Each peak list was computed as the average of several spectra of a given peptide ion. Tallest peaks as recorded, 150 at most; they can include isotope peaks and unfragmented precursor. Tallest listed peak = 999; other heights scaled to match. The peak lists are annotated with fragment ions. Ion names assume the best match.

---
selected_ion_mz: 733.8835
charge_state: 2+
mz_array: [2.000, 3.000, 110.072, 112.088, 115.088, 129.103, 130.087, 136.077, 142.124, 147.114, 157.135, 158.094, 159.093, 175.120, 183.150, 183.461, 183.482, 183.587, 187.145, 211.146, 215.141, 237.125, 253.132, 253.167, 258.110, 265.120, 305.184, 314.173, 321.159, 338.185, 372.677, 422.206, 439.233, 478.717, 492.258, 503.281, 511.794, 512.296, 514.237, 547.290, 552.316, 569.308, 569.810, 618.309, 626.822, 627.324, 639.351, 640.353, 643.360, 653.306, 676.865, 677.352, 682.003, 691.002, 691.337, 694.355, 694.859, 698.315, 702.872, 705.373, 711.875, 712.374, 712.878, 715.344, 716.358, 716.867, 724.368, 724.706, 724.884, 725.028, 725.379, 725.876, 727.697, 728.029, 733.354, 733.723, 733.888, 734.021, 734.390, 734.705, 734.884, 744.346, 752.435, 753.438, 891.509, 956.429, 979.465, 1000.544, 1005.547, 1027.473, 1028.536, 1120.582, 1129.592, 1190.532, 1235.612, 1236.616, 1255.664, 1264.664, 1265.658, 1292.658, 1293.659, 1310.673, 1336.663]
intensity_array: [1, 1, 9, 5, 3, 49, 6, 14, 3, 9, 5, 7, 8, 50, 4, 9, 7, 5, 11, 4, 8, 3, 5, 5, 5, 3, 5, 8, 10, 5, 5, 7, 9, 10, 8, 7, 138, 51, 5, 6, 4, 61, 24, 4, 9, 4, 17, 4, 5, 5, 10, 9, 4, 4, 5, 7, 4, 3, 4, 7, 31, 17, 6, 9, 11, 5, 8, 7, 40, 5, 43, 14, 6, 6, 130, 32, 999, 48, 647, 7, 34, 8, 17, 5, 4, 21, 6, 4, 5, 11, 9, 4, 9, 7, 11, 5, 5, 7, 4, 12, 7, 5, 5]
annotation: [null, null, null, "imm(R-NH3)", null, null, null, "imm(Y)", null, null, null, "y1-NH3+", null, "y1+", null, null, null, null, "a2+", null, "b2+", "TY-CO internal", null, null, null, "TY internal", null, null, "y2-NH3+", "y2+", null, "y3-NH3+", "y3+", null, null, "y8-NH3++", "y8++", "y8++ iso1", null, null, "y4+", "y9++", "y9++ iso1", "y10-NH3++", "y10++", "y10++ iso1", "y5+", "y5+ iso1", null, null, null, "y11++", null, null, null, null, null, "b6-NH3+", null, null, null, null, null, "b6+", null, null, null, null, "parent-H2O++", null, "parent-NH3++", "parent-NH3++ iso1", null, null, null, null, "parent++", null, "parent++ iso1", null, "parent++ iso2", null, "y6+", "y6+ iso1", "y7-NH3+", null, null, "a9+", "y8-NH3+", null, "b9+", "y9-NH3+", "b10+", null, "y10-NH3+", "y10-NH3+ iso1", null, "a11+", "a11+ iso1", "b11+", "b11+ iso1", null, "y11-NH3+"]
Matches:
  LTDDNRISITYR (99%)
PTMs: none
Elemental formula: C62H103N19O22
Explained intensity: 79%
Bonds covered: 10 of 11
Source protein: Aldose 1-epimerase (galM, P0A9C3)
Residues whose order the peaks leave open: N5-R6

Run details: The sample originates from Escherichia coli. Peptides were fragmented with HCD.